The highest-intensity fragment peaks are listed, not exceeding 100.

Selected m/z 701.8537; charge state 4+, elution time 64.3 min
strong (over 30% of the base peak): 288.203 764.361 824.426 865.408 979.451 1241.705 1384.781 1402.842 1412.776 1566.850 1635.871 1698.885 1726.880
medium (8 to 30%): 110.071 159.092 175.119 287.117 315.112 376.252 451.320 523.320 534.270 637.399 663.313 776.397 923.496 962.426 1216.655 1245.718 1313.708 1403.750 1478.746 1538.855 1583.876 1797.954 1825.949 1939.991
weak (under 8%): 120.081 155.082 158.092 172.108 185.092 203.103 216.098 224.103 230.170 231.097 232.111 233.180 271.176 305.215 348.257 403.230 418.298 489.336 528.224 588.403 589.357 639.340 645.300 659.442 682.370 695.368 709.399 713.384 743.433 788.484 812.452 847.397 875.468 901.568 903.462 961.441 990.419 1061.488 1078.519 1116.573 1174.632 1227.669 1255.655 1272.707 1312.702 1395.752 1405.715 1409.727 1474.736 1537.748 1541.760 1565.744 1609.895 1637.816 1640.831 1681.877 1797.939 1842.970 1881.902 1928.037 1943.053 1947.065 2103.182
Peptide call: [+304.2071]-AFWDVHRPVPGC[+57.0215]VNTTEMDIR
Conf.: confident
PTMs: a TMTpro tag on the N-terminus and carbamidomethylation on C12
Formula: C117[13C]7H191N33[15N]2O35S2
Mass error: -0.1 ppm
Share of listed intensity explained: 64%
Bonds covered: 18 of 20
Order taken from the database: H6-R7, P10-G11
Interpreted peaks:
- 110.071: imm(H)
- 120.081: imm(F)
- 155.082: internal PG
- 158.092: y1-NH3
- 159.092: imm(W)
- 175.119: y1
- 185.092: internal TT-H2O
- 203.103: internal TT
- 216.098: internal NT
- 231.097: internal TE
- 271.176: y2-NH3
- 288.203: y2
- 305.215: cleaved tag
- 315.112: internal PGC[+57.0215]
- 348.257: a1
- 376.252: b1
- 403.230: y3
- 523.320: b2
- 528.224: internal PGC[+57.0215]VN
- 534.270: y4
- 645.300: y5-H2O
- 663.313: y5
- 709.399: b3
- 764.361: y6
- 824.426: b4
- 847.397: y7-H2O
- 865.408: y7
- 923.496: b5
- 961.441: y8-H2O
- 962.426: y8-NH3
- 979.451: y8
- 1061.488: y9-NH3
- 1078.519: y9
- 1216.655: b7
- 1313.708: b8
- 1384.781: a9
- 1395.752: b9-NH3
- 1412.776: b9
- 1538.855: a11
- 1566.850: b11
- 1698.885: a12
- 1726.880: b12
- 1797.954: a13
- 1825.949: b13
- 1881.902: y16
- 1939.991: b14
Likely co-fragmented peptide: [+304.2071]-LAVAELQENGHWK[+304.2071] [z=3] - y1 451.320, b2 489.336, b3 588.403, y2 637.399, b4 659.442, b5 788.484, b6 901.568, b9 1272.707

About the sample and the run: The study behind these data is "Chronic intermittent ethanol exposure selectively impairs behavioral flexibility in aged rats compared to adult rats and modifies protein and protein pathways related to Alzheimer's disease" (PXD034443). The material is from Rattus norvegicus. Experimental condition: material: hippocampus; time: aged (70 weeks old at start); tmt mix: ethanol gavage and water gavage rats; fraction: 6. Protease used: trypsin. These spectra were measured on Q Exactive HF.